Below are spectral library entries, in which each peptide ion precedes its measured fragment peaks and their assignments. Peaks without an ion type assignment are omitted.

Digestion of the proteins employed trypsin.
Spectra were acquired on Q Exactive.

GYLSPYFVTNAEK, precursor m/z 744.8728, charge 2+
129.103	17	y1-H2O
130.086	8	y1-NH3
136.076	67	Y immonium
147.113	12	y1
173.129	8	int(LS-CO)
193.097	71	a2
201.123	26	int(LS)
221.092	56	b2
233.128	23	int(PY-CO)
261.123	17	int(PY)
334.176	24	b3
408.192	18	int(PYF)
421.209	10	b4
461.236	11	y4
562.284	32	y5
661.353	25	y6
808.420	48	y7
971.482	24	y8
1068.536	100	y9
1155.565	37	y10
P(correct): 0.99